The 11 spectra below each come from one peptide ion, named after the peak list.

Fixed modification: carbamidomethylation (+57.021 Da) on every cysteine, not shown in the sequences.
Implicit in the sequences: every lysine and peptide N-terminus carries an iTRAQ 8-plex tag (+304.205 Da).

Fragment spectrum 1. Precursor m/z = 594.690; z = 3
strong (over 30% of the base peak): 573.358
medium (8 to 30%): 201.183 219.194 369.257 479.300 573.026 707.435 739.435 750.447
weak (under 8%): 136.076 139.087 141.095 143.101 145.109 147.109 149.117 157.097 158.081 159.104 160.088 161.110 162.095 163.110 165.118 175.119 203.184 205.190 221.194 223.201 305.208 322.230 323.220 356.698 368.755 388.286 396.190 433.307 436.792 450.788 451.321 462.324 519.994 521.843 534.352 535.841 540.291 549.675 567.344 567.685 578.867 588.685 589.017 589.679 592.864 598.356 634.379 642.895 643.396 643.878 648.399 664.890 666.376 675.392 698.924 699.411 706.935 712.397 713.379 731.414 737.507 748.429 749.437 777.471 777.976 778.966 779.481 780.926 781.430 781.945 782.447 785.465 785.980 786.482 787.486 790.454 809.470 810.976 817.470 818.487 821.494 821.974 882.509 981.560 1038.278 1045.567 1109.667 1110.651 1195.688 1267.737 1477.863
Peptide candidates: {"KYGINM[Oxidation]K": "90%"}
Modifications: oxidation on M6; Chemical formula: C59[13C]21H136N19[15N]3O20S
Annotated peaks: 451.32 = y1+, 598.36 = y2+, 712.40 = y3+, 356.70 = y3++, 882.51 = y5+, 1045.57 = y6+, 737.51 = b1+, 369.26 = b1++, 450.79 = b2++, 479.30 = b3++, 535.84 = b4++, 592.86 = b5++, 666.38 = b6++, 433.31 = y1-H2O+, 534.35 = y2-CH4SO+, 648.40 = y3-CH4SO+, 981.56 = y6-CH4SO+, 573.36 = parent-CH4SO+++, 588.69 = parent-H2O+++, 589.02 = parent-NH3+++, 136.08 = imm(Y)

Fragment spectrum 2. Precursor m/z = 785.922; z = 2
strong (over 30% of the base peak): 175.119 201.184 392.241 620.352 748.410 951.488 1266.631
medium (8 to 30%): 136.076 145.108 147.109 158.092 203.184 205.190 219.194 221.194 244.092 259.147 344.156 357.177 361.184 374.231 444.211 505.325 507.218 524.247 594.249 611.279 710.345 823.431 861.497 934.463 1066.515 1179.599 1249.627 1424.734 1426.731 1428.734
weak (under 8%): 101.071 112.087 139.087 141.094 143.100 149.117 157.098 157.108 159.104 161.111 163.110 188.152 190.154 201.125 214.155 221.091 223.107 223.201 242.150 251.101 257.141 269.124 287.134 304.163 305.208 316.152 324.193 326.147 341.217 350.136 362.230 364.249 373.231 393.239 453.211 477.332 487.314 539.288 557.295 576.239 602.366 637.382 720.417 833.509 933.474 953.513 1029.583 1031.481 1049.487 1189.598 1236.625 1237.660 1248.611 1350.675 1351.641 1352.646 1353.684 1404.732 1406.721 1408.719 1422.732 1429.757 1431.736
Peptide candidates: {"SLDQLVSYGER": "99%"}
Modifications: only the fixed ones; Chemical formula: C61[13C]7H111N18[15N]O23
Annotated peaks: 175.12 = y1+, 304.16 = y2+, 361.18 = y3+, 524.25 = y4+, 611.28 = y5+, 710.35 = y6+, 823.43 = y7+, 951.49 = y8+, 1066.52 = y9+, 1179.60 = y10+, 392.24 = b1+, 505.33 = b2+, 620.35 = b3+, 748.41 = b4+, 861.50 = b5+, 157.11 = y1-H2O+, 158.09 = y1-NH3+, 287.13 = y2-NH3+, 344.16 = y3-NH3+, 507.22 = y4-NH3+, 594.25 = y5-NH3+, 933.47 = y8-H2O+, 934.46 = y8-NH3+, 1049.49 = y9-NH3+, 487.31 = b2-H2O+, 1029.58 = b7-H2O+, 364.25 = a1+, 477.33 = a2+, 720.42 = a4+, 214.16 = internal QL-CO, 221.09 = internal YG, 223.11 = internal SY-CO, 242.15 = internal QL, 244.09 = internal DQ, 251.10 = internal SY, 341.22 = internal QLV, 350.14 = internal YGE, 357.18 = internal LDQ, 101.07 = imm(Q), 112.09 = imm(R-NH3), 136.08 = imm(Y)

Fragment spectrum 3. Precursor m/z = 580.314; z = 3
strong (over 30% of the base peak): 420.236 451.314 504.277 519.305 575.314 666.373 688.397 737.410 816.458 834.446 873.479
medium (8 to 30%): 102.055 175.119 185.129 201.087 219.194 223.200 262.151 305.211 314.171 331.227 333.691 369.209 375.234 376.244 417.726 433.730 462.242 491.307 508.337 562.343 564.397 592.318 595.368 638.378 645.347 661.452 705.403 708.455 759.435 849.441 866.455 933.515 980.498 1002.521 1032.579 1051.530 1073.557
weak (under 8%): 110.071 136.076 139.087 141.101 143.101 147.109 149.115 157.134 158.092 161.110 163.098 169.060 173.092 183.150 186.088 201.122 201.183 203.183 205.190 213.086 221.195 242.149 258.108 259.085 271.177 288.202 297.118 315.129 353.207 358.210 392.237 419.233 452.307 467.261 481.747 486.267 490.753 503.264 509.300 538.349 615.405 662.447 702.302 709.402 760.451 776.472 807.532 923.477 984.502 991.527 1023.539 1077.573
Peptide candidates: {"DVFAEGGALAEISR": "99%"}
Modifications: only the fixed ones; Chemical formula: C69[13C]7H123N20[15N]O25
Annotated peaks: 175.12 = y1+, 262.15 = y2+, 375.23 = y3+, 504.28 = y4+, 575.31 = y5+, 688.40 = y6+, 759.44 = y7+, 816.46 = y8+, 873.48 = y9+, 1002.52 = y10+, 1073.56 = y11+, 420.24 = b1+, 519.31 = b2+, 666.37 = b3+, 737.41 = b4+, 866.46 = b5+, 923.48 = b6+, 980.50 = b7+, 1051.53 = b8+, 158.09 = y1-NH3+, 358.21 = y3-NH3+, 486.27 = y4-H2O+, 984.50 = y10-H2O+, 491.31 = a2+, 638.38 = a3+, 1023.54 = a8+, 157.13 = internal AL-CO, 173.09 = internal AE-CO, 185.13 = internal AL, 186.09 = internal GGA, 201.09 = internal AE, 201.12 = internal IS, 242.15 = internal GAL, 258.11 = internal AEG, 314.17 = internal LAE, 315.13 = internal AEGG, 102.06 = imm(E), 305.21 = intact tag

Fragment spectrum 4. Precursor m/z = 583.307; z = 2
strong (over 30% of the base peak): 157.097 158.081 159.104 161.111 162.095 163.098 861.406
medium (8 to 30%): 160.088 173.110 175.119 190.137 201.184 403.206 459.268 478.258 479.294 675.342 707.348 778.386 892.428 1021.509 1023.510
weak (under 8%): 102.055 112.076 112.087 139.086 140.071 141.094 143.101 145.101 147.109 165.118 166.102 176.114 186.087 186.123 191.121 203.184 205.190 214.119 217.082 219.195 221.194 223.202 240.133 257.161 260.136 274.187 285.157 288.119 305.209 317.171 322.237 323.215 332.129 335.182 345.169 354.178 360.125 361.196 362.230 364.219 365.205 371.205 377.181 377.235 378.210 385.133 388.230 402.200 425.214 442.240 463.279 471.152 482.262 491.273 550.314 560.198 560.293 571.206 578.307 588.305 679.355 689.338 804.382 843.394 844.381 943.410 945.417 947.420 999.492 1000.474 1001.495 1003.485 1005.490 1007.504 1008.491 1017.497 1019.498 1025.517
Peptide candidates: {"GEDTANVR": "90%"}
Modifications: only the fixed ones; Chemical formula: C40[13C]7H80N15[15N]O18
Annotated peaks: 175.12 = y1+, 274.19 = y2+, 388.23 = y3+, 459.27 = y4+, 675.34 = y6+, 804.38 = y7+, 362.23 = b1+, 491.27 = b2+, 707.35 = b4+, 778.39 = b5+, 892.43 = b6+, 257.16 = y2-NH3+, 371.21 = y3-NH3+, 442.24 = y4-NH3+, 689.34 = b4-H2O+, 463.28 = a2+, 578.31 = a3+, 679.36 = a4+, 102.06 = imm(E), 112.09 = imm(R-NH3), 305.21 = intact tag

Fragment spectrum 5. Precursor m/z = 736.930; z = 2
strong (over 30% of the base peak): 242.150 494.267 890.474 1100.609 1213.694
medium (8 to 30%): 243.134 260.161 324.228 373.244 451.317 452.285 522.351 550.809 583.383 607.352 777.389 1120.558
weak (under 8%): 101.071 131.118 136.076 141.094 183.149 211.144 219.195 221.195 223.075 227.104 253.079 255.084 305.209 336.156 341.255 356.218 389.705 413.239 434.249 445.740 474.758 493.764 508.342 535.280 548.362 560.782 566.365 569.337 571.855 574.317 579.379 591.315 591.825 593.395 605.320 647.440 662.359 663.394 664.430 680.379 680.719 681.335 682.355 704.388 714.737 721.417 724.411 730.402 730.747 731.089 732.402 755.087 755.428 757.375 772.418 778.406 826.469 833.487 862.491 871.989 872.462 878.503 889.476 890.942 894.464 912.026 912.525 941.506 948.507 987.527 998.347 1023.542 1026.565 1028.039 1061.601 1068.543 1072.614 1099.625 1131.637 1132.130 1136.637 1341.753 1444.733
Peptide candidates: {"ELDDIPILQI": "99%"}
Modifications: only the fixed ones; Chemical formula: C60[13C]7H113N14[15N]O21
Annotated peaks: 260.16 = y2+, 373.24 = y3+, 583.38 = y5+, 434.25 = b1+, 662.36 = b3+, 777.39 = b4+, 890.47 = b5+, 987.53 = b6+, 1100.61 = b7+, 1213.69 = b8+, 1341.75 = b9+, 242.15 = y2-H2O+, 243.13 = y2-NH3+, 356.22 = y3-NH3+, 872.46 = b5-H2O+, 1072.61 = a7+, 183.15 = internal IP-CO, 211.14 = internal IP, 324.23 = internal IPI, 452.29 = internal PILQ, 101.07 = imm(Q), 305.21 = intact tag

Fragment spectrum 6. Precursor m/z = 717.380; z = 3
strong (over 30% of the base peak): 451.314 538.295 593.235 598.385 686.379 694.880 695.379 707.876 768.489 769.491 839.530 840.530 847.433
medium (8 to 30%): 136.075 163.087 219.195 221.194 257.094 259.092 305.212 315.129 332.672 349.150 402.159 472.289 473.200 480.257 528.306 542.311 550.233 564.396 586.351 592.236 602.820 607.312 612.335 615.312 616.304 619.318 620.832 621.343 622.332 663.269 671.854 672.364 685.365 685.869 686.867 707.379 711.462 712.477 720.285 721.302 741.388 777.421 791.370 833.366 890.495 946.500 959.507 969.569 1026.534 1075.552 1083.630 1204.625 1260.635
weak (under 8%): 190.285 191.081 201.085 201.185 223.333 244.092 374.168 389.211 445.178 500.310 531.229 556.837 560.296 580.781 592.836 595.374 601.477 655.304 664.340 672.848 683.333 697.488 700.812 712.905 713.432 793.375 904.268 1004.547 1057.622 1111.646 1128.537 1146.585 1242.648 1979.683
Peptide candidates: {"AQCIINAEVDLM[Oxidation]PTVR": "90%"}
Modifications: oxidation on M12; Chemical formula: C84[13C]7H156N25[15N]O29S2
Annotated peaks: 472.29 = y4+, 619.32 = y5+, 847.43 = y7+, 946.50 = y8+, 1075.55 = y9+, 1146.59 = y10+, 1260.64 = y11+, 664.34 = b3+, 777.42 = b4+, 890.50 = b5+, 1004.55 = b6+, 1204.63 = b8+, 305.21 = intact tag

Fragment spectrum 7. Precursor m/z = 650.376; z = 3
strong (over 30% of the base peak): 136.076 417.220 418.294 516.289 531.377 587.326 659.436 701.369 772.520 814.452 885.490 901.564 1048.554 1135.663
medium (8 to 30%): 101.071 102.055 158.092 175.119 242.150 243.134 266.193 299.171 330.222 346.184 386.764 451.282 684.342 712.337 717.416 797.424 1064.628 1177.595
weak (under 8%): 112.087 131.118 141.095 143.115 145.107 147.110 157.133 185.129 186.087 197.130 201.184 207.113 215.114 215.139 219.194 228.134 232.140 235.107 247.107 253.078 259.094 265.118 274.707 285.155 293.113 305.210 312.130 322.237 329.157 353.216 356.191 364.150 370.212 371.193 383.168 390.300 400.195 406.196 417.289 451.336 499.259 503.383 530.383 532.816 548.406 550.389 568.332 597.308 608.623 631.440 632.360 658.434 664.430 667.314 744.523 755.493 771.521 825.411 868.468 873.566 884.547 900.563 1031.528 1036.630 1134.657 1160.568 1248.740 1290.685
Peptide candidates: {"LLQIEYALNAVANGR": "99%"}
Modifications: only the fixed ones; Chemical formula: C80[13C]7H145N24[15N]O25
Annotated peaks: 175.12 = y1+, 232.14 = y2+, 346.18 = y3+, 417.22 = y4+, 516.29 = y5+, 587.33 = y6+, 701.37 = y7+, 814.45 = y8+, 885.49 = y9+, 1048.55 = y10+, 1177.60 = y11+, 1290.69 = y12+, 418.29 = b1+, 531.38 = b2+, 659.44 = b3+, 772.52 = b4+, 901.56 = b5+, 1064.63 = b6+, 1135.66 = b7+, 1248.74 = b8+, 158.09 = y1-NH3+, 215.11 = y2-NH3+, 329.16 = y3-NH3+, 400.20 = y4-NH3+, 499.26 = y5-NH3+, 684.34 = y7-NH3+, 797.42 = y8-NH3+, 868.47 = y9-NH3+, 1031.53 = y10-NH3+, 1160.57 = y11-NH3+, 755.49 = b4-NH3+, 884.55 = b5-NH3+, 390.30 = a1+, 503.38 = a2+, 631.44 = a3+, 744.52 = a4+, 873.57 = a5+, 1036.63 = a6+, 157.13 = internal AL-CO, 185.13 = internal AL, 186.09 = internal NA, 207.11 = internal YA-CO, 215.14 = internal IE-CO, 228.13 = internal LN, 235.11 = internal YA, 242.15 = internal LQ, 243.13 = internal IE, 265.12 = internal EY-CO, 285.16 = internal NAV, 293.11 = internal EY, 299.17 = internal ALN, 356.19 = internal NAVA, 364.15 = internal EYA, 371.19 = internal QIE, 406.20 = internal IEY, 101.07 = imm(Q), 102.06 = imm(E), 112.09 = imm(R-NH3), 136.08 = imm(Y), 305.21 = intact tag

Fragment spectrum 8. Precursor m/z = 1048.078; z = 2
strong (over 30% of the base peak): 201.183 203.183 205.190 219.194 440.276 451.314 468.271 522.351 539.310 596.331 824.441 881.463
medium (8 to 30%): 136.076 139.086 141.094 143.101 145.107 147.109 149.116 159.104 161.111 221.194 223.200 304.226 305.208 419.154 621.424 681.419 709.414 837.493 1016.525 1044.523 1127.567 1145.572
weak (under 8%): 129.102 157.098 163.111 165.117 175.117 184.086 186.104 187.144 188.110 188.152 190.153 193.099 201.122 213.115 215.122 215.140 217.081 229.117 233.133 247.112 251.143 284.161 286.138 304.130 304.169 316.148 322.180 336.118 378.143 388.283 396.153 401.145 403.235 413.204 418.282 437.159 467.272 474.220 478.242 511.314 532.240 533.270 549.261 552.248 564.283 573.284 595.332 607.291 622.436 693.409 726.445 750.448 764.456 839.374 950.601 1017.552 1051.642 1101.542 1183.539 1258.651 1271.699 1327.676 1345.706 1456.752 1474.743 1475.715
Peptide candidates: {"YAGLDGYTISEVAK": "99%"}
Modifications: only the fixed ones; Chemical formula: C81[13C]14H151N21[15N]2O29
Annotated peaks: 451.31 = y1+, 522.35 = y2+, 621.42 = y3+, 837.49 = y5+, 1051.64 = y7+, 1271.70 = y9+, 468.27 = b1+, 539.31 = b2+, 596.33 = b3+, 709.41 = b4+, 824.44 = b5+, 881.46 = b6+, 1044.52 = b7+, 1145.57 = b8+, 1258.65 = b9+, 1345.71 = b10+, 1474.74 = b11+, 1127.57 = b8-H2O+, 1327.68 = b10-H2O+, 440.28 = a1+, 511.31 = a2+, 681.42 = a4+, 1016.53 = a7+, 187.14 = internal TI-CO, 201.12 = internal IS, 215.14 = internal TI, 217.08 = internal SE, 229.12 = internal LD, 286.14 = internal GLD, 316.15 = internal SEV, 336.12 = internal DGY, 136.08 = imm(Y)

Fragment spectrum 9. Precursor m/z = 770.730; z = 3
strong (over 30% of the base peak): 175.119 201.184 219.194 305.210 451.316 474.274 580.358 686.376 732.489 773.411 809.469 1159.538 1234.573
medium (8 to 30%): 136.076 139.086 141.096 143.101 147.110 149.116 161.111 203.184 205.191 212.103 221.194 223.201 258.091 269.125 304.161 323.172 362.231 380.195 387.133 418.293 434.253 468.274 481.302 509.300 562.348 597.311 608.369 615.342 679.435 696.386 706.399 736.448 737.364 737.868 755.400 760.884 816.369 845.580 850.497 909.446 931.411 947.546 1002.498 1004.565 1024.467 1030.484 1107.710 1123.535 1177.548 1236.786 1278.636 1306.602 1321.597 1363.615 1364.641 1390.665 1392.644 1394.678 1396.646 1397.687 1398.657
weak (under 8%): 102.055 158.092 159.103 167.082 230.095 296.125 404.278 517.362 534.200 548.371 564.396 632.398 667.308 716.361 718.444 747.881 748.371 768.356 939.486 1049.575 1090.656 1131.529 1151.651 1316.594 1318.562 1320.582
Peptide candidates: {"YFASPCEFGPNGVEK": "99%"}
Modifications: only the fixed ones; Chemical formula: C91[13C]14H156N24[15N]2O30S
Annotated peaks: 451.32 = y1+, 580.36 = y2+, 679.44 = y3+, 736.45 = y4+, 850.50 = y5+, 947.55 = y6+, 474.27 = y6++, 1004.57 = y7+, 468.27 = b1+, 615.34 = b2+, 686.38 = b3+, 773.41 = b4+, 1030.48 = b6+, 1159.54 = b7+, 1306.60 = b8+, 1363.62 = b9+, 562.35 = y2-H2O+, 718.44 = y4-H2O+, 755.40 = b4-H2O+, 1002.50 = a6+, 269.13 = internal GPN, 387.13 = internal PCE, 534.20 = internal PCEF, 102.06 = imm(E), 136.08 = imm(Y), 305.21 = intact tag

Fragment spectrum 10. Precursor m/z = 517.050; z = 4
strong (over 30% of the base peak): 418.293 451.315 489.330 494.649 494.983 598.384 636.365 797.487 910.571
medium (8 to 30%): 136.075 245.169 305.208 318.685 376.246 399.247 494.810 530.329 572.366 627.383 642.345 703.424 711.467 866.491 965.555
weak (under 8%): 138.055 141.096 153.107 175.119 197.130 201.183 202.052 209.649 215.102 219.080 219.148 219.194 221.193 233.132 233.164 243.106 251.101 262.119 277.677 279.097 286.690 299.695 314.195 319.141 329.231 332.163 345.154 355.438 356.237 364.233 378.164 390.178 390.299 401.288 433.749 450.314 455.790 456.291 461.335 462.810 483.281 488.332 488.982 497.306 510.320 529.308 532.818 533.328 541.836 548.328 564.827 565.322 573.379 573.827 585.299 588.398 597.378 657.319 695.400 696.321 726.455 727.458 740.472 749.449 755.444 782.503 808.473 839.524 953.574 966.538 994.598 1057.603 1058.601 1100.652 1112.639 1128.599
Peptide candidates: {"AIVDYVFNGALFK": "99%"}
Modifications: only the fixed ones; Chemical formula: C85[13C]14H153N21[15N]2O24
Annotated peaks: 451.32 = y1+, 598.38 = y2+, 299.70 = y2++, 711.47 = y3+, 356.24 = y3++, 782.50 = y4+, 839.52 = y5+, 953.57 = y6+, 376.25 = b1+, 489.33 = b2+, 588.40 = b3+, 703.42 = b4+, 866.49 = b5+, 965.56 = b6+, 461.34 = a2+, 243.11 = internal NGA, 319.14 = internal FNG, 378.16 = internal VDY, 390.18 = internal FNGA, 136.08 = imm(Y), 305.21 = intact tag

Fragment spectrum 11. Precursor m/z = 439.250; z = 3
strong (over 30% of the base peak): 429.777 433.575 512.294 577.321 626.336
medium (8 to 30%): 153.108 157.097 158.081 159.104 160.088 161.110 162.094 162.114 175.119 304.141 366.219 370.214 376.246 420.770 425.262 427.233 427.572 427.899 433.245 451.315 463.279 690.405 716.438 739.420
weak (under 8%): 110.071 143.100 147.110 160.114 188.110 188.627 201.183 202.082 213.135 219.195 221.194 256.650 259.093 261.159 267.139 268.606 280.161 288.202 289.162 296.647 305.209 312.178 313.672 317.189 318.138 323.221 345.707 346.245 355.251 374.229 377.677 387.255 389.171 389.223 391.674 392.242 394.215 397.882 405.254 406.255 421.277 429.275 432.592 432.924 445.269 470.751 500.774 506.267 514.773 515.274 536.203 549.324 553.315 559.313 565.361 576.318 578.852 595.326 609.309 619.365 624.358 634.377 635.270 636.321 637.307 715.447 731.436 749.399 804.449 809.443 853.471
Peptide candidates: {"ASNLNSHLR": "99%"}
Modifications: only the fixed ones; Chemical formula: C48[13C]7H94N19[15N]O17
Annotated peaks: 175.12 = y1+, 288.20 = y2+, 425.26 = y3+, 213.14 = y3++, 512.29 = y4+, 256.65 = y4++, 626.34 = y5+, 313.67 = y5++, 739.42 = y6+, 370.21 = y6++, 853.47 = y7+, 427.23 = y7++, 470.75 = y8++, 376.25 = b1+, 463.28 = b2+, 577.32 = b3+, 690.41 = b4+, 804.45 = b5+, 514.77 = b7++, 609.31 = y5-NH3+, 445.27 = b2-H2O+, 559.31 = b3-H2O+, 506.27 = b7-NH3++, 549.32 = a3+, 433.25 = parent-H2O+++, 433.58 = parent-NH3+++, 202.08 = internal SN, 110.07 = imm(H), 515.27 = b7++ iso1

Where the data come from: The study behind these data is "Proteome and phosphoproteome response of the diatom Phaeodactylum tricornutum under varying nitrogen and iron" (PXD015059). The sample is from Phaeodactylum tricornutum. Proteolysis was carried out with trypsin. Analysis was carried out on LTQ Orbitrap Velos.